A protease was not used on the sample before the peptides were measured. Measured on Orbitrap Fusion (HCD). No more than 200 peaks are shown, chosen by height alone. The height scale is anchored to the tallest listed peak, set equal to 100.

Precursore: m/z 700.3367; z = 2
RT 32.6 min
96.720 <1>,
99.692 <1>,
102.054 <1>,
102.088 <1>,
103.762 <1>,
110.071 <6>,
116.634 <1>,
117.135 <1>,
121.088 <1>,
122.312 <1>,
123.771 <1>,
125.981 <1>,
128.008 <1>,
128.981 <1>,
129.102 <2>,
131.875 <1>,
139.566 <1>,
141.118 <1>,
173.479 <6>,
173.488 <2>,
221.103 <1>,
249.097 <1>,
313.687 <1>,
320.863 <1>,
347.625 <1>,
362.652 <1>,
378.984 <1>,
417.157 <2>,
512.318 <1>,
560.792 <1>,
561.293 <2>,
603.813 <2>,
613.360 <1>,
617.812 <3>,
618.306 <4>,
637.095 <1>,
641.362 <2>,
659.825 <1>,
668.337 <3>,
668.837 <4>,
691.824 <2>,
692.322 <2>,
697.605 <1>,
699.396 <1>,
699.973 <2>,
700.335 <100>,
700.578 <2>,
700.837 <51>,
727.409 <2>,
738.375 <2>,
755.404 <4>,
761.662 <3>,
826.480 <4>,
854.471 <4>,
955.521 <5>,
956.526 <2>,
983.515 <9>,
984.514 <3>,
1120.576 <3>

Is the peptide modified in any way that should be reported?
Yes. To be listed: oxidation on M11.

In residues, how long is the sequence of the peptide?
Residue count: 11.

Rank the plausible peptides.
{"RLLEENVEHNM[Oxidation]": "99%"}

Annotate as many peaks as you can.
700.34 (precursor++), 700.84 (precursor++ 13C), 983.52 (b8+), 110.07 (Imm-H), 955.52 (a8+), 854.47 (b7+), 668.84 (precursor-CH4SO++ 13C), 755.40 (b6+), 826.48 (a7+), 617.81 (b10++), 984.51 (b8+ 13C), 668.34 (precursor-CH4SO++), 1120.58 (b9+), 691.82 (precursor-NH3++), 956.53 (a8+ 13C), 561.29 (b9++ 13C), 417.16 (y3+), 692.32 (precursor-NH3++ 13C), 641.36 (b5+), 727.41 (a6+), 738.38 (b6-NH3+), 560.79 (b9++), 512.32 (b4+), 102.05 (Imm-E)

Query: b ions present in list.
b4, b5, b6, b7, b8, b9 and b10.

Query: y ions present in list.
y3.